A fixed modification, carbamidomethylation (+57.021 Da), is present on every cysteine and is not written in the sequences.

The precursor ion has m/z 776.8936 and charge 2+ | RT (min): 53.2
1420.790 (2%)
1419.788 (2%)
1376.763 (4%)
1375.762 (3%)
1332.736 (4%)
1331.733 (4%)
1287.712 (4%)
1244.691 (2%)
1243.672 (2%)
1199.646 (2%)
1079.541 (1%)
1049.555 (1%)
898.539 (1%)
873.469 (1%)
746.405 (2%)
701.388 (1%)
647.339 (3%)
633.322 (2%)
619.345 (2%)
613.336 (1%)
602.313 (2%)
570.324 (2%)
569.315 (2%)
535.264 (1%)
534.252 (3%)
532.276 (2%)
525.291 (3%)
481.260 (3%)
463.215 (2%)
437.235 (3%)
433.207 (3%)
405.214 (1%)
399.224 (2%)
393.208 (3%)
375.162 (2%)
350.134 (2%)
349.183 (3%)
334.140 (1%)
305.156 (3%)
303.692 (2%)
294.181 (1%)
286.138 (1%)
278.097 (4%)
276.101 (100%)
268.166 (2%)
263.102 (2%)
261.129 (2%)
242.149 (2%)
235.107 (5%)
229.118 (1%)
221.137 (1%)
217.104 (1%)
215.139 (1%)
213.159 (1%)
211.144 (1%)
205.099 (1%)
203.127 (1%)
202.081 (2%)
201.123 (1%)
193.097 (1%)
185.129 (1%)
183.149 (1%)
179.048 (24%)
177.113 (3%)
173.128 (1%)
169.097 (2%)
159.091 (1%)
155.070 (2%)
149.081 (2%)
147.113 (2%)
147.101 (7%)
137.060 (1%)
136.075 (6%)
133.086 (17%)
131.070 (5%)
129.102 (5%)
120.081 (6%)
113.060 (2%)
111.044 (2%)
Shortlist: {"ALGYEIVGFEVVPC": "almost certain, 99%"}
PTMs: only the fixed ones | Molecular formula: C72H109N15O21S | Matched intensity: 53% | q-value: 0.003 | Observed mass: 1551.773 Da | Peptide ends: one end was not made by the enzyme
Fragment assignments: 120.08 (imm(F)); 136.08 (imm(Y)); 179.05 (y1); 185.13 (b2); 201.12 (int. EV-CO); 205.10 (int. GF); 213.16 (int. IV); 229.12 (int. EV); 242.15 (b3); 276.10 (y2); 334.14 (int. GFE); 350.13 (int. GYE); 399.22 (int. EIVG); 405.21 (b4); 433.21 (int. VGFE); 463.22 (int. LGYE); 534.25 (b5); 619.35 (a6); 647.34 (b6); 746.41 (b7); 1079.54 (b10)

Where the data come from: Source species: Arabidopsis thaliana. Experimental condition: material: anthers; time: flower stage 12-15; genotype: wild type; extract: anti-FLAG immunoprecipitation. The protease here was trypsin. Measured on LTQ (HCD).